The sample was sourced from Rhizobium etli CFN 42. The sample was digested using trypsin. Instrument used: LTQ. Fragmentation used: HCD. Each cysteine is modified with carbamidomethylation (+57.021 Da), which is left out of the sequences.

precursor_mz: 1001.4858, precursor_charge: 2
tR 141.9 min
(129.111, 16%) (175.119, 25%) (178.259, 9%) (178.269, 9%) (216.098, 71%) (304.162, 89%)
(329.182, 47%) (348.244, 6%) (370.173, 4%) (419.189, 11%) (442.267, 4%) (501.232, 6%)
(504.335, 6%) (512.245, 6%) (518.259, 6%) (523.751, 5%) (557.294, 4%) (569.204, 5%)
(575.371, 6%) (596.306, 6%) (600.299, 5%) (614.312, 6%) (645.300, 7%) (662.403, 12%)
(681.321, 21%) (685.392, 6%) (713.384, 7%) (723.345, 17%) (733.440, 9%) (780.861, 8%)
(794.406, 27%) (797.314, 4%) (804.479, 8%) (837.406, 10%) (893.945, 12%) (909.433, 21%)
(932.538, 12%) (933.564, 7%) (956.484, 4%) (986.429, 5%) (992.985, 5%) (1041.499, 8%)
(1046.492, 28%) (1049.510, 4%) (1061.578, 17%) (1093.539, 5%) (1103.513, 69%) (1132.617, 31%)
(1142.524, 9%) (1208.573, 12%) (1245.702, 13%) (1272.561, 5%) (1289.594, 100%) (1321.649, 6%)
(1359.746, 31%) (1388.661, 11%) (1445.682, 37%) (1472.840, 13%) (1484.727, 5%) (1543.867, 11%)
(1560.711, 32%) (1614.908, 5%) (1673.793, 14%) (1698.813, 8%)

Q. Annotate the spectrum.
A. y1 (175.12) | y2 (304.16) | y3 (419.19) | y4 (518.26) | y5 (681.32) | y6 (794.41) | y7 (909.43) | y8 (1046.49) | y8^2+ (523.75) | y9 (1103.51) | y10 (1289.59) | y10^2+ (645.30) | y11 (1388.66) | y12 (1445.68) | y12^2+ (723.35) | y13 (1560.71) | y13^2+ (780.86) | y14 (1673.79) | y14^2+ (837.41) | y15^2+ (893.95) | b2 (216.10) | b3 (329.18) | b4 (442.27) | b5 (557.29) | b6 (614.31) | b7 (713.38) | b9 (956.48) | b10 (1093.54) | b11 (1208.57) | b12 (1321.65) | b13 (1484.73) | b15 (1698.81) | y4-NH3 (501.23) | y10-NH3 (1272.56) | b6-H2O (596.31) | a7 (685.39)

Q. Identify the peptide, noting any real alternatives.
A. SQLLDGVWGHDIYVDER, 99%

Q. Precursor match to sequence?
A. Since the calculated m/z is 1001.4869, the error works out to -1.1 ppm.

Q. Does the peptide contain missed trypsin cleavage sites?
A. Count: 0.

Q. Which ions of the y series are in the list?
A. y1, y2, y3, y4, y5, y6, y7, y8, y9, y10, y11, y12, y13, y14 and y15.

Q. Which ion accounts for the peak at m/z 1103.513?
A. m/z: 1103.513 | Ion: y9 | Description: the last 9 residues (GHDIYVDER), charge 1+